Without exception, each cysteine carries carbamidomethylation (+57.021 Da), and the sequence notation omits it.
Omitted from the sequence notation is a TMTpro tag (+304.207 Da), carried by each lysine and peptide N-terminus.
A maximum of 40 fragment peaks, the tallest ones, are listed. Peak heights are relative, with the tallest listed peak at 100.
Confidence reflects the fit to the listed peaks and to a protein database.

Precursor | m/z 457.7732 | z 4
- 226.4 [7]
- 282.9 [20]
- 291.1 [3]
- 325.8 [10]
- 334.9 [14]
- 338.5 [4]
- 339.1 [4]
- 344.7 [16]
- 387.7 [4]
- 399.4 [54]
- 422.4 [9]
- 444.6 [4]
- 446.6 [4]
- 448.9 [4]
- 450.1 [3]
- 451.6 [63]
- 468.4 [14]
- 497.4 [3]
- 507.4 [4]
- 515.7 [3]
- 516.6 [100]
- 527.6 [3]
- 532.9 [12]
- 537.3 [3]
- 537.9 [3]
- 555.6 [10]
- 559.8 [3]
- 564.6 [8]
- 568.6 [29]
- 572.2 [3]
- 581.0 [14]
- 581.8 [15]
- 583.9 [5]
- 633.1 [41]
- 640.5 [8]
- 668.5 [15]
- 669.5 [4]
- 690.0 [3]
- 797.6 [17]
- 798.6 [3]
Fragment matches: 451.6: y_1, 226.4: y_1++, 564.6: y_2, 282.9: y_2++, 516.6: y_7++, 581.0: y_8++, 468.4: b_1, 555.6: b_2, 668.5: b_3, 334.9: b_3++, 797.6: b_4, 399.4: b_4++, 497.4: b_6++, 532.9: b_7++, 568.6: b_8++, 633.1: b_9++, 527.6: a_2, 640.5: a_3, 669.5: b_3 iso1, 798.6: b_4 iso1
Leading candidate: YSLEPVAAELK
Posterior probability: 99%
PTMs: only the fixed ones | Calculated mass: 1827.0639 Da | Precursor error: -0.1 ppm | Matched intensity: 80% | From protein: Phosphoglycerate kinase 1 (Pgk1, P09411) | Position in protein: 76-86 | Organism: Mus musculus | Observed mass: 1827.064 Da | Residues whose order the peaks leave open: P5-V6

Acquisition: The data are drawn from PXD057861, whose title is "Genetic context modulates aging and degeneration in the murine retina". Material from Mus musculus was analysed. Enzyme used for proteolysis: trypsin. Measured on Orbitrap Eclipse (CID). Fragments were measured at unit resolution, so match them within 0.5 m/z.